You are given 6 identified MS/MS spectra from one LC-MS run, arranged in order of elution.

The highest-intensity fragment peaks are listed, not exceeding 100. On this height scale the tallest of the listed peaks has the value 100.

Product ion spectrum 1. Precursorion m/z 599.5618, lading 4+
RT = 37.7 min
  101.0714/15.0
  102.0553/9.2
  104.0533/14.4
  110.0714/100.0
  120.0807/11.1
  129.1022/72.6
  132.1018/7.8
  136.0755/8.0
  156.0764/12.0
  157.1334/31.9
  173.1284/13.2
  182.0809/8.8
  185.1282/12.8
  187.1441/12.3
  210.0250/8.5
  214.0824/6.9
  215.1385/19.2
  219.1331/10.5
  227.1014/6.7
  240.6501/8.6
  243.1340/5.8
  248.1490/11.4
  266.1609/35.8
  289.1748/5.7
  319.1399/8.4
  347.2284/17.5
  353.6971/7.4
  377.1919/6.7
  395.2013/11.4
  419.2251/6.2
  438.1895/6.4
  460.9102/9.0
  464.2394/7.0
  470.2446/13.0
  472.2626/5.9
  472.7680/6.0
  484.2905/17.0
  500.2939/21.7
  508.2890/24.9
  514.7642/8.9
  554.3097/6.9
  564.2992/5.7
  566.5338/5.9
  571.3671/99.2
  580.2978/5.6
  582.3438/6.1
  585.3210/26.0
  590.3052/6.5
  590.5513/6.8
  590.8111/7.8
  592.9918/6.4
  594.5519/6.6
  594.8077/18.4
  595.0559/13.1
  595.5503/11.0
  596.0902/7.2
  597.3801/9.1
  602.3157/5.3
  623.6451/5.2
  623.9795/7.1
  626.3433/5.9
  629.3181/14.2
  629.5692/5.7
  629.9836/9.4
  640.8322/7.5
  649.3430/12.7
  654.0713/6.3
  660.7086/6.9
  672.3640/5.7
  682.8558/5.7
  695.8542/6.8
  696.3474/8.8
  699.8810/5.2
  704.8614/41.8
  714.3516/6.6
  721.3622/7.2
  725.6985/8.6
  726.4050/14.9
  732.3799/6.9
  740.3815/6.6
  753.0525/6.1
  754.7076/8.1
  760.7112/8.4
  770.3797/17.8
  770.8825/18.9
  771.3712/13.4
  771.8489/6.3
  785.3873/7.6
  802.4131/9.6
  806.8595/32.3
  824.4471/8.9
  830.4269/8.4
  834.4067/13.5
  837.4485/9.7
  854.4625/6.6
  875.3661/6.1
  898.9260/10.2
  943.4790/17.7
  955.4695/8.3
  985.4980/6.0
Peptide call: HKEIPETTRTSQMQELHKSL picked at isotope +2 (99%)
Modifications: none | Formula: C101H169N31O34S | Calculated monoisotopic mass: 2392.2169 Da | Cleavages seen: 13 of 19
Explained peaks:
  101.0714 Imm-Q
  102.0553 Imm-E
  104.0533 Imm-M
  110.0714 Imm-H
  132.1018 y1
  219.1331 y2
  248.1490 b2-H2O
  266.1609 b2
  347.2284 y3
  377.1919 b3-H2O
  395.2013 b3
  419.2251 y7-NH3^2+
  470.2446 b12^3+
  484.2905 y4
  508.2890 b4
  594.5519 p-H2O^4+
  594.8077 p-NH3^4+
  595.0559 p-NH3^4+ 13C
  597.3801 y5
  629.3181 y16^3+
  640.8322 b11^2+
  695.8542 b12-H2O^2+
  696.3474 b12-NH3^2+
  704.8614 b12^2+
  725.6985 b18^3+
  726.4050 y6
  754.7076 b19^3+
  770.3797 b13^2+
  770.8825 b13^2+ 13C
  830.4269 y14^2+
  834.4067 b14^2+
  837.4485 y7-NH3
  854.4625 y7
  898.9260 b15^2+
  943.4790 y16^2+
  955.4695 b16^2+
  985.4980 y8

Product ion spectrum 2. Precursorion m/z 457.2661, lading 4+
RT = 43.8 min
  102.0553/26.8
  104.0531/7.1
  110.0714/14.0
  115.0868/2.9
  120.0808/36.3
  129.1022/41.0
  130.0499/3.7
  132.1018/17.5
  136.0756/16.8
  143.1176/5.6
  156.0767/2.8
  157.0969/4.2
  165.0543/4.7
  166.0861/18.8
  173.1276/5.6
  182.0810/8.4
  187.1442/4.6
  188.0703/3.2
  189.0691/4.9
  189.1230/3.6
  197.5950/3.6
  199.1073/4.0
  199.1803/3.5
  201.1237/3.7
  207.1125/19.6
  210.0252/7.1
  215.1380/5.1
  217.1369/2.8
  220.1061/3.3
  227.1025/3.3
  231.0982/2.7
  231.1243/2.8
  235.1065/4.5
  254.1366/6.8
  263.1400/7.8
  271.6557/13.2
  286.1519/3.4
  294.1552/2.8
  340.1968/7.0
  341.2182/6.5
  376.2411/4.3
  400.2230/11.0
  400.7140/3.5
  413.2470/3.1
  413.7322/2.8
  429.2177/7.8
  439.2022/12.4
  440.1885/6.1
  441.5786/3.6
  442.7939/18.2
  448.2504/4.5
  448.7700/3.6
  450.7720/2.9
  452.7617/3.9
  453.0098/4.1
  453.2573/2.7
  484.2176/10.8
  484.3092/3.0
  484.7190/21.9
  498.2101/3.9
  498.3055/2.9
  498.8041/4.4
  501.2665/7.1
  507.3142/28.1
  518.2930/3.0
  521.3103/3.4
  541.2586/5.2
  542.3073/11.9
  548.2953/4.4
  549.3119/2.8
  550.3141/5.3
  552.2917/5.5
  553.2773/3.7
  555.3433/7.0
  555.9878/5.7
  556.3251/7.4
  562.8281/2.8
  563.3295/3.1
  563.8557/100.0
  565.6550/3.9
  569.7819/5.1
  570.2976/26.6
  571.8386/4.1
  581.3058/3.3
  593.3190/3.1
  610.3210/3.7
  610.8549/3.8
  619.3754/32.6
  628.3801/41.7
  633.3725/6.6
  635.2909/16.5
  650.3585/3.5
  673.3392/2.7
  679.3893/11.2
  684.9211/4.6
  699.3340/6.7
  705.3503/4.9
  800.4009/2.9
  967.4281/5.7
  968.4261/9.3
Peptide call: ERGNLELEKRRQALL picked at isotope +1 (99%)
Modifications: none | Formula: C77H137N27O24 | Calculated monoisotopic mass: 1824.0330 Da | Cleavages seen: 7 of 14
Explained peaks:
  102.0553 a1
  132.1018 y1
  220.1061 b4-H2O^2+
  286.1519 b2
  376.2411 y9^3+
  439.2022 b4-H2O
  440.1885 b4-NH3
  442.7939 y7^2+
  452.7617 p-NH3^4+
  453.0098 p-NH3^4+ 13C
  453.2573 p-NH3^4+ 13C2
  498.3055 y8-H2O^2+
  498.8041 y8-NH3^2+
  507.3142 y8^2+
  542.3073 a5
  552.2917 b5-H2O
  553.2773 b5-NH3
  555.3433 y9-NH3^2+
  563.8557 y9^2+
  570.2976 b5
  619.3754 y10-H2O^2+
  628.3801 y10^2+
  684.9211 y11^2+
  699.3340 b6

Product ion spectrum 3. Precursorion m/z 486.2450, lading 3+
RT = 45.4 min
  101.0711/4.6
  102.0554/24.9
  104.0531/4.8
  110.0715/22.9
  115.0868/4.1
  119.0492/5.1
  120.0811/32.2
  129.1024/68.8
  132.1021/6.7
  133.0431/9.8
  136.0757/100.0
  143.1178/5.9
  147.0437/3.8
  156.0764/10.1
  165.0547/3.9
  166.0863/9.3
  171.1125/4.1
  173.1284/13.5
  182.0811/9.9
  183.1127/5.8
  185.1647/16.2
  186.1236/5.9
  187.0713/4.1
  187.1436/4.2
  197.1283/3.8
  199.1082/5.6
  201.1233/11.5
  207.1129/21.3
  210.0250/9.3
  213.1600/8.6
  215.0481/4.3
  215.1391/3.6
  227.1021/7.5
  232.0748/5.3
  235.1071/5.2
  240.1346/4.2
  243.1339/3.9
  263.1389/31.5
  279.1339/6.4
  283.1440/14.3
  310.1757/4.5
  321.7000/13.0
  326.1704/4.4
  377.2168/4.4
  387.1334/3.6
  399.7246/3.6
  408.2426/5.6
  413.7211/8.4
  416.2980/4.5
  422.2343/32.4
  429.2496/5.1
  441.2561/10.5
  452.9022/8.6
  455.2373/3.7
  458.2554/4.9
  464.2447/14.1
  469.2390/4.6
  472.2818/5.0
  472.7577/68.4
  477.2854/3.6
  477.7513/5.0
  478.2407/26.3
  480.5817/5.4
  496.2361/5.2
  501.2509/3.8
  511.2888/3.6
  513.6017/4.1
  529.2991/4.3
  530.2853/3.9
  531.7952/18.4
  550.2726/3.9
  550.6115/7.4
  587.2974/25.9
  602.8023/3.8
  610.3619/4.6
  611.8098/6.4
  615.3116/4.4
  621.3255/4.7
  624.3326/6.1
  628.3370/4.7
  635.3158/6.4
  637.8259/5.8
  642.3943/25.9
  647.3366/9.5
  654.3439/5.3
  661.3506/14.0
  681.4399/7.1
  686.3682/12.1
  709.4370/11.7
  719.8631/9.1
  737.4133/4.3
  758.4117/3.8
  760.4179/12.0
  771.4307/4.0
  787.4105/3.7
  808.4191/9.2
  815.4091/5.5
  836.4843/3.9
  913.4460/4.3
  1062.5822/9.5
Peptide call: YAC[Carbamidomethyl]PEVIKGEKY (99%)
Modifications: carbamidomethylation on C3 | Formula: C66H101N15O20S | Calculated monoisotopic mass: 1455.7068 Da | Cleavages seen: 8 of 11
Explained peaks:
  102.0554 Imm-E
  133.0431 Imm-C(cam)
  136.0757 Imm-Y
  182.0811 y1
  207.1129 a2
  235.1071 b2
  310.1757 y2
  326.1704 PEV internal
  387.1334 C[Carbamidomethyl]PE internal
  496.2361 y4
  531.7952 y9^2+
  602.8023 y10-H2O^2+
  611.8098 y10^2+
  624.3326 y5
  737.4133 y6
  836.4843 y7
  1062.5822 y9

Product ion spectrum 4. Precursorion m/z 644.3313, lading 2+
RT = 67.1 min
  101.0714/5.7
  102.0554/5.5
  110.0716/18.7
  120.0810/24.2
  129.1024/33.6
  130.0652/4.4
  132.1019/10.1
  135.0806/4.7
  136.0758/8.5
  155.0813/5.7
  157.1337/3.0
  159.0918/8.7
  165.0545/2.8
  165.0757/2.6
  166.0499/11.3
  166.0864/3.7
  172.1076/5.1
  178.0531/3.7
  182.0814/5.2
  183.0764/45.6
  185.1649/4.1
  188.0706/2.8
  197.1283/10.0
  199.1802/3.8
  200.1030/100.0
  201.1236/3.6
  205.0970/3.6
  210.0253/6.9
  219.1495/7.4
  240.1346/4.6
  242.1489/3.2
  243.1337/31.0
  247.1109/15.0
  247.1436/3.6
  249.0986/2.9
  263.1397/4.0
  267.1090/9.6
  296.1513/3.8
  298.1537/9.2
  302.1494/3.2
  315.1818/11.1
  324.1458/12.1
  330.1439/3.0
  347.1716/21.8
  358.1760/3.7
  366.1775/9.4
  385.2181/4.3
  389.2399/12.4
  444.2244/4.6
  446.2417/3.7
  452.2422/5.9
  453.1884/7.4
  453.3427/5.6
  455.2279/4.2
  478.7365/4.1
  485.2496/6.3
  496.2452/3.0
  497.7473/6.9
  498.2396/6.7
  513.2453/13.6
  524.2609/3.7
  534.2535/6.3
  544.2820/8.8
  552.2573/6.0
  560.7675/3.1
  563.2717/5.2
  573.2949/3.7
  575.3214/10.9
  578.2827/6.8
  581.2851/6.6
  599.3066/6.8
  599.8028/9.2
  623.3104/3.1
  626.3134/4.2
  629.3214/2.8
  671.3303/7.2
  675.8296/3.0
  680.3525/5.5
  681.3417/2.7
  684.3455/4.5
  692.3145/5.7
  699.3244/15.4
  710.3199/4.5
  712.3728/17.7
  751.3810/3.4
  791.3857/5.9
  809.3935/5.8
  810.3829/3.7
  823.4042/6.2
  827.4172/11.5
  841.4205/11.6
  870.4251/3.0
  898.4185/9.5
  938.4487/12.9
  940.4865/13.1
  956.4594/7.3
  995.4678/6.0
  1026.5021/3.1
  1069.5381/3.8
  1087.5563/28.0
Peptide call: AQFVEHWKEL picked at isotope +1 (99%)
Modifications: none | Formula: C61H87N15O16 | Calculated monoisotopic mass: 1285.6455 Da | Cleavages seen: 7 of 9
Explained peaks:
  101.0714 Imm-Q
  102.0554 Imm-E
  110.0716 Imm-H
  120.0810 Imm-F
  132.1019 y1
  159.0918 Imm-W
  172.1076 a2
  183.0764 b2-NH3
  200.1030 b2
  219.1495 FV-CO internal
  243.1337 y2-H2O
  247.1436 FV internal
  249.0986 EH-H2O internal
  267.1090 EH internal
  296.1513 HW-CO internal
  315.1818 WK internal
  324.1458 HW internal
  330.1439 b3-NH3
  347.1716 b3
  366.1775 VEH internal
  389.2399 y3
  444.2244 WKE internal
  446.2417 b4
  452.2422 HWK internal
  453.1884 EHW internal
  513.2453 FVEH internal
  544.2820 y8^2+
  552.2573 VEHW internal
  575.3214 y4
  578.2827 b9^2+
  581.2851 EHWK internal
  599.3066 y9-H2O^2+
  599.8028 y9-NH3^2+
  712.3728 y5
  823.4042 y6-H2O
  841.4205 y6
  870.4251 a7
  898.4185 b7
  940.4865 y7
  1069.5381 y8-H2O
  1087.5563 y8

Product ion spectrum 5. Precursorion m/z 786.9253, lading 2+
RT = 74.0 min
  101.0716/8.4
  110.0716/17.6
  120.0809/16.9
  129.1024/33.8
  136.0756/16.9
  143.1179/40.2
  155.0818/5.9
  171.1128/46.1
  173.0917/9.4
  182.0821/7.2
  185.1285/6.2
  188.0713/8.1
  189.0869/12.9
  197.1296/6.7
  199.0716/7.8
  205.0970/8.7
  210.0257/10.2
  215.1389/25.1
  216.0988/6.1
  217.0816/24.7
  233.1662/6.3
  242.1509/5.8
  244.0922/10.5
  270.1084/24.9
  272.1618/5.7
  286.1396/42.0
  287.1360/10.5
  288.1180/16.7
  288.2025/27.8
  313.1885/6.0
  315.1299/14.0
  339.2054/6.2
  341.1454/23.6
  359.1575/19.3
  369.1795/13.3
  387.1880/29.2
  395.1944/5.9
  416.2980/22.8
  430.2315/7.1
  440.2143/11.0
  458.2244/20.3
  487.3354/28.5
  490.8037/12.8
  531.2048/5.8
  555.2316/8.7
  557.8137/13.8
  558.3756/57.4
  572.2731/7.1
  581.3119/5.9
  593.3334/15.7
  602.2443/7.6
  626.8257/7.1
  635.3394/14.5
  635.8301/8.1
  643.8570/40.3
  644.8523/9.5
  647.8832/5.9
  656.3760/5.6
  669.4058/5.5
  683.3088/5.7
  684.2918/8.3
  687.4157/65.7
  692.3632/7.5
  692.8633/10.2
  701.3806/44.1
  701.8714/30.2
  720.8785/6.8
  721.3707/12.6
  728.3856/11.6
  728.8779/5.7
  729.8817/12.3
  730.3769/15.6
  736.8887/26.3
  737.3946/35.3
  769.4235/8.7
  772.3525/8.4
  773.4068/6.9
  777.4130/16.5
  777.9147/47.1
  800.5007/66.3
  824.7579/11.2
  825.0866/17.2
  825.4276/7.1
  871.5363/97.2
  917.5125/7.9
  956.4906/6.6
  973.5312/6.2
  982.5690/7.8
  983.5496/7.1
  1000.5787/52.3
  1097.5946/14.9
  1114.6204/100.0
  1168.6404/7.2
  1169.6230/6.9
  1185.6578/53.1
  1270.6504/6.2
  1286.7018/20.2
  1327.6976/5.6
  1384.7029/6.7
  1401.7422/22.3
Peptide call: VADTANEALEAAKRL picked at isotope +1 (99%)
Modifications: none | Formula: C66H114N20O24 | Calculated monoisotopic mass: 1570.8315 Da | Cleavages seen: 14 of 14
Explained peaks:
  143.1179 a2
  155.0818 TA-H2O internal
  171.1128 b2
  173.0917 TA internal
  185.1285 AL internal
  189.0869 DT-CO internal
  199.0716 DT-H2O internal
  216.0988 NE-CO internal
  217.0816 DT internal
  244.0922 NE internal
  270.1084 ADT-H2O internal
  286.1396 b3
  287.1360 TAN internal
  288.1180 ADT internal
  288.2025 y2
  315.1299 ANE internal
  359.1575 ADTA internal
  369.1795 b4-H2O
  387.1880 b4
  416.2980 y3
  430.2315 a5
  440.2143 b5-H2O
  458.2244 b5
  487.3354 y4
  557.8137 y10^2+
  558.3756 y5
  572.2731 b6
  593.3334 y11^2+
  635.3394 y12-NH3^2+
  643.8570 y12^2+
  669.4058 y6-H2O
  687.4157 y6
  692.3632 y13-H2O^2+
  692.8633 y13-NH3^2+
  720.8785 b14^2+
  736.8887 y14^2+
  737.3946 y14^2+ 13C
  772.3525 b8
  777.4130 p-H2O^2+
  777.9147 p-NH3^2+
  800.5007 y7
  871.5363 y8
  982.5690 y9-H2O
  983.5496 y9-NH3
  1000.5787 y9
  1097.5946 y10-NH3
  1114.6204 y10
  1168.6404 y11-NH3
  1185.6578 y11
  1286.7018 y12
  1384.7029 y13-NH3
  1401.7422 y13

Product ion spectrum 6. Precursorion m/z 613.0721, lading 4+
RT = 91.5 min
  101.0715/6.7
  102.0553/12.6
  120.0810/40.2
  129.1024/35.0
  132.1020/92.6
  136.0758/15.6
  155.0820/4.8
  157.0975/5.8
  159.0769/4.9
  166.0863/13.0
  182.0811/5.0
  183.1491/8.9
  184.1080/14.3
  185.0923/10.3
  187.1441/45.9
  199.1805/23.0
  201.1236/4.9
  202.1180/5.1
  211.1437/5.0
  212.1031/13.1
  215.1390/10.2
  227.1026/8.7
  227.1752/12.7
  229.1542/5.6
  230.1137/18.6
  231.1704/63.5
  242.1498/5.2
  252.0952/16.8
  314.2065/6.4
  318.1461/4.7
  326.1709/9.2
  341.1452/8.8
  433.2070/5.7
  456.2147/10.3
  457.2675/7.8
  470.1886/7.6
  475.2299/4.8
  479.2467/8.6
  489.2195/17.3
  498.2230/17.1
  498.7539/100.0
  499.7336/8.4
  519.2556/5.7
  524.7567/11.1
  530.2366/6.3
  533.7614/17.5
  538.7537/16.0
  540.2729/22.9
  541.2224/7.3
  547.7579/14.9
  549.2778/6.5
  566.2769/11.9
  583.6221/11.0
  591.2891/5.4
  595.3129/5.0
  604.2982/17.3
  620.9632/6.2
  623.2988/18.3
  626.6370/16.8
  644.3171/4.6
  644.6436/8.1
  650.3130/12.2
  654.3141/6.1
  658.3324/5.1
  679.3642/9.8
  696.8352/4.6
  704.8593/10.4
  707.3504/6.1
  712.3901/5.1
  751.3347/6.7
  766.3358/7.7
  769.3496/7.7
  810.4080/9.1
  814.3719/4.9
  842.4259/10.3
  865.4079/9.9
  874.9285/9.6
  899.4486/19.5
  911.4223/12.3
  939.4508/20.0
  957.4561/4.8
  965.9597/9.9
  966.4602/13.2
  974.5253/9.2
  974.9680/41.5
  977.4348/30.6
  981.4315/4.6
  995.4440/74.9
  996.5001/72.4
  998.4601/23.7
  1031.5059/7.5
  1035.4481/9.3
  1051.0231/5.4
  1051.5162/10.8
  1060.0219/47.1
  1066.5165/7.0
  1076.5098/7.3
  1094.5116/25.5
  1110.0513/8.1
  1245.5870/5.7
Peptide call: AGDKFKEEKVFEPNEEALGVVL picked at isotope +1 (90%)
Modifications: none | Formula: C111H174N26O36 | Calculated monoisotopic mass: 2447.2584 Da | Cleavages seen: 10 of 21
Explained peaks:
  101.0715 a2
  102.0553 Imm-E
  120.0810 Imm-F
  132.1020 y1
  231.1704 y2
  242.1498 ALG internal
  341.1452 EPN internal
  470.1886 EPNE internal
  519.2556 b5
  541.2224 PNEEA internal
  583.6221 b15^3+
  626.6370 b16^3+
  650.3130 b17^3+
  654.3141 PNEEAL internal
  704.8593 b12^2+
  810.4080 b14^2+
  874.9285 b15^2+
  939.4508 b16^2+
  965.9597 b17-H2O^2+
  966.4602 b17-NH3^2+
  974.9680 b17^2+
  1031.5059 b18^2+
  1051.0231 b19-H2O^2+
  1051.5162 b19-NH3^2+
  1060.0219 b19^2+

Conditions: Sample from Homo sapiens. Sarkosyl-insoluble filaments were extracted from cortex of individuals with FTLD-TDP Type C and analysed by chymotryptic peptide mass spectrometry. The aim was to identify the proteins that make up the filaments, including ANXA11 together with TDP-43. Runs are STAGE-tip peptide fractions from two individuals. Experimental condition: material: prefrontal cortex, sarkosyl-insoluble filament extract; clinical group: FTLD-TDP type C; extract: sarkosyl-insoluble, chymotrypsin digest; fraction: 3. Protease used: chymotrypsin. Fragmentation: HCD; instrument: Q Exactive Plus.